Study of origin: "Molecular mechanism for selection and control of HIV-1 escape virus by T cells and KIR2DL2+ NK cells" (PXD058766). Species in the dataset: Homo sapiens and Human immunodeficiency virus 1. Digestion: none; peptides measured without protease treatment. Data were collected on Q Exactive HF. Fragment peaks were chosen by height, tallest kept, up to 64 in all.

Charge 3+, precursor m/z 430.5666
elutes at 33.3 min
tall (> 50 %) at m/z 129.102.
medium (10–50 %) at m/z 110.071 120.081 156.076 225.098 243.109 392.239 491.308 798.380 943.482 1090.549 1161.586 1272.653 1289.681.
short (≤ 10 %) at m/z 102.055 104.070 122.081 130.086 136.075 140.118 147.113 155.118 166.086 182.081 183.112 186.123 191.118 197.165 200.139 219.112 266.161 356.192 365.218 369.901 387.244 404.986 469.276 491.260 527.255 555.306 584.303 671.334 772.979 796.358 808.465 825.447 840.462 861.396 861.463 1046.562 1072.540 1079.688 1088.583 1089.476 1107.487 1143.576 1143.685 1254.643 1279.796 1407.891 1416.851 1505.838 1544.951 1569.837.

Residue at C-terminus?
Histidine, symbol H.

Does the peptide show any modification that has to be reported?
No, there is none to report.

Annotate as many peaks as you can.
  156.076 y1
  243.109 y2
  356.192 y3
  469.276 y4
  584.303 y5
  671.334 y6
  943.482 y9
  1090.549 y10
  1161.586 y11
  200.139 b2
  491.260 b5
  225.098 y2-H2O
  1072.540 y10-H2O
  1143.576 y11-H2O
  183.112 b2-NH3
  1289.681 p
  110.071 H immonium
  120.081 F immonium

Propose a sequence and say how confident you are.
KAFSGKSDLISH, probability 0.99

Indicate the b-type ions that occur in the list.
b2 and b5.

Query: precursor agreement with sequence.
Calc. m/z 430.5665, error +0.3 ppm.

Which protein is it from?
Zinc finger protein 322 (ZNF322, Q6U7Q0, Homo sapiens), residues 190 to 201.